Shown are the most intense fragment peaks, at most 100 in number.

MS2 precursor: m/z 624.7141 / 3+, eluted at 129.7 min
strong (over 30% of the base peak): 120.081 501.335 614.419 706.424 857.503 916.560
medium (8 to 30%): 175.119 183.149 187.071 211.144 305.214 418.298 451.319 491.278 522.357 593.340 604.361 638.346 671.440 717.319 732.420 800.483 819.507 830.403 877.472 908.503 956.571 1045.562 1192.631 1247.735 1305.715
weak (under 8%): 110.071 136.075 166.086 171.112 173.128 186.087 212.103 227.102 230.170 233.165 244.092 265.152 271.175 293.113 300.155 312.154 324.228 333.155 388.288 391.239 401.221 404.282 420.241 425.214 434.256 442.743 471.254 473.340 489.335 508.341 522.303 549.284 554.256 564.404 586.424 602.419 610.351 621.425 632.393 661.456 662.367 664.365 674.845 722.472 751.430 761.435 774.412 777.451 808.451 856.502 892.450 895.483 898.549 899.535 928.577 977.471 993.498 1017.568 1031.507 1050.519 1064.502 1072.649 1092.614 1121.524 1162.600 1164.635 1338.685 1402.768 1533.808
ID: [TMTpro]-PVLGEGVPILASFLR (0.99)
Precursor error: -0.0 ppm
Bonds covered: 11 of 14
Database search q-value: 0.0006
Protein: Cullin-associated NEDD8-dissociated protein 1 (Cand1, Q6ZQ38)
Position in protein: 646-660
Measured neutral mass: 1871.120 Da
Peak labels: 120.081 = imm(F), 171.112 = internal LG, 175.119 = y1, 183.149 = internal PI-CO, 187.071 = internal GE, 211.144 = internal PI, 244.092 = internal GEG, 271.175 = y2-NH3, 300.155 = internal LGE, 305.214 = intact tag, 324.228 = internal PIL, 420.241 = y12³⁺, 473.340 = a2, 501.335 = b2, 522.303 = y4, 586.424 = a3, 593.340 = y5, 614.419 = b3, 671.440 = b4, 706.424 = y6, 800.483 = b5, 819.507 = y7, 857.503 = b6, 898.549 = y8-H2O, 899.535 = y8-NH3, 916.560 = y8, 928.577 = a7, 956.571 = b7, 1072.649 = y10

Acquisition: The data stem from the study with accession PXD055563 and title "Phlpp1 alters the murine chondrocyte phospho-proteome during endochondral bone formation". The origin of the sample is Mus musculus. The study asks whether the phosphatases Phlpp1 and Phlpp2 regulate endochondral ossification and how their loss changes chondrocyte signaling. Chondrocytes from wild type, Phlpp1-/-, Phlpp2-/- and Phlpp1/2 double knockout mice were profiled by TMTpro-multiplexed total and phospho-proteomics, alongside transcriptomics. Conditions of this sample: material: chondrocytes; extract: total protein (unenriched); fraction: 12. For digestion, trypsin was used. Spectra were acquired on Orbitrap Fusion Lumos.